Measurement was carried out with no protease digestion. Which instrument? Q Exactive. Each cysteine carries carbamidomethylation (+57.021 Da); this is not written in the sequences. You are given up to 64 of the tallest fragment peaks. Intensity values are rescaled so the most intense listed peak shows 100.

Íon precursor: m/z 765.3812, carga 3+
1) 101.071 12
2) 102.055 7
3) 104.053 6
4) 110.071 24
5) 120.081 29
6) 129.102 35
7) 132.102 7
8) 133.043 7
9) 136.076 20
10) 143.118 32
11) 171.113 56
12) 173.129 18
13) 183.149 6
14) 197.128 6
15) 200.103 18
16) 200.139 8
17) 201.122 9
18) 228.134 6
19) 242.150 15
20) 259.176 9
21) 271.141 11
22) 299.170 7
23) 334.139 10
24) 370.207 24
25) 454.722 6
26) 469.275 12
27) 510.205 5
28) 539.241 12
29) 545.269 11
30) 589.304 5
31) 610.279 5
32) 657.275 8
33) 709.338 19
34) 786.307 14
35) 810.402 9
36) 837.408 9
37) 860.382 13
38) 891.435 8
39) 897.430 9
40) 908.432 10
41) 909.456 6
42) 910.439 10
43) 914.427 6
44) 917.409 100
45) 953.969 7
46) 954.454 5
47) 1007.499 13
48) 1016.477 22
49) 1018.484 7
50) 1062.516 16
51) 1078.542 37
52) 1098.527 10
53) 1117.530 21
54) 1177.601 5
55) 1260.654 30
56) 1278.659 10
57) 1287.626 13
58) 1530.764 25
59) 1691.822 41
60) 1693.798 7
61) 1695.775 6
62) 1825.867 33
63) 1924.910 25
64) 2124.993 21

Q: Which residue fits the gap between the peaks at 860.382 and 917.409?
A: The difference is 57.027, which corresponds to glycine (G), residue mass 57.021.

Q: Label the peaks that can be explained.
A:
917.409	y9
171.113	b2
1078.542	b11
1825.867	y18
143.118	a2
1260.654	b13-H2O
120.081	F immonium
1924.910	y19
370.207	b4
110.071	H immonium
1016.477	y10
1117.530	y11
200.103	internal-AQ
173.129	internal-VT-CO
1062.516	y21 2+
242.150	b3
860.382	y8
1287.626	y13
1007.499	b10
101.071	Q immonium
469.275	b5
545.269	y4
271.141	internal-AAQ
1278.659	b13
908.432	b9
201.122	internal-VT
810.402	y16-H2O 2+
200.139	internal-QV-CO
1018.484	y20-NH3 2+
953.969	y19-H2O 2+
102.055	E immonium
132.102	y1
299.170	internal-AQV
104.053	M immonium
228.134	internal-QV
454.722	b9 2+
1177.601	b12
589.304	b12 2+
954.454	y19-NH3 2+

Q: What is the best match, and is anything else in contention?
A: VAAQVMGNHVAVTVGGSNGHFEL
How sure: 99%

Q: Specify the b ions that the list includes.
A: b2, b3, b4, b5, b9, b10, b11, b12 and b13.

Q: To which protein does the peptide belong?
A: Fumarate hydratase, mitochondrial (Fh, P97807), residues 380 to 402; number of other genes with the same peptide: 1.

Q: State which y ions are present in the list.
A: y1, y4, y8, y9, y10, y11, y13, y18, y19 and y21.

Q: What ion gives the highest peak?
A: m/z 917.409 is y9: the last 9 residues (GGSNGHFEL), charge 1+.